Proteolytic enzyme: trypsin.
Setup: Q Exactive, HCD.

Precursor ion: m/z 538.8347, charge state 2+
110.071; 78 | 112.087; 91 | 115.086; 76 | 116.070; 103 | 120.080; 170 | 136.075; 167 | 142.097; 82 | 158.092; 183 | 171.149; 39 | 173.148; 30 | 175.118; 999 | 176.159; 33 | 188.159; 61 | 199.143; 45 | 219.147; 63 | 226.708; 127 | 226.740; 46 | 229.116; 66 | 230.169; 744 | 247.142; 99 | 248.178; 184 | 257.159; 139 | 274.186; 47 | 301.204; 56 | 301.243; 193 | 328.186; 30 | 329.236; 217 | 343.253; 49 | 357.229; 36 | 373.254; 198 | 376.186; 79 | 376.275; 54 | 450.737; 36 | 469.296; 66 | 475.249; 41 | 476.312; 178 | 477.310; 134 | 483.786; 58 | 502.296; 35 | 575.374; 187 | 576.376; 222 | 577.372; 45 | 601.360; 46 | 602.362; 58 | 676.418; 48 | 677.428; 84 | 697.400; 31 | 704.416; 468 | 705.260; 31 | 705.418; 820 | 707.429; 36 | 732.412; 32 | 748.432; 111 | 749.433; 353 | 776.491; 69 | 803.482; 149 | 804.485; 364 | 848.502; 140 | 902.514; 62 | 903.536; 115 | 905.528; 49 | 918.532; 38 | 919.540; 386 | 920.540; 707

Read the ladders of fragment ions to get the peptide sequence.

Precursor: m/z 538.8347; charge: 2+; neutral mass: 1075.655 Da.

Stepping through the y ions from the C-terminus, beginning from water plus a proton (19.018):
y1 175.118: +156.100 = R
y2 274.186: +99.068 = V
y3 373.254: +99.068 = V
y4 502.296: +129.042 = E
y5 601.360: +99.064 = V
y6 748.432: +147.072 = F
Intact peptide (MH+) less the final y ion: 328.23 = V with the terminal +229.16

b series (read from the N-terminus; start 1.007, a proton):
b1 329.236: +328.229 = V with the terminal +229.16
b3 575.374: +246.138 = possibly F + V
b4 704.416: +129.042 = E
b5 803.482: +99.066 = V
From the last b ion to the whole peptide (MH+ - H2O): 255.17 = possibly R + V

(tmt)-VFVEVVR is the matched peptide, and its calculated mass is 1075.659 Da.

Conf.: confident
Annotation: 175.118 -> y1, 230.169 -> intact tag, 704.416 -> b4, 329.236 -> b1, 373.254 -> y3, 301.243 -> a1, 575.374 -> b3, 158.092 -> y1-NH3, 120.080 -> imm F, 803.482 -> b5, 257.159 -> y2-NH3, 748.432 -> y6, 112.087 -> imm R-NH3, 376.186 -> FVE internal, 676.418 -> a4, 274.186 -> y2, 601.360 -> y5, 475.249 -> FVEV internal, 502.296 -> y4, 328.186 -> VEV internal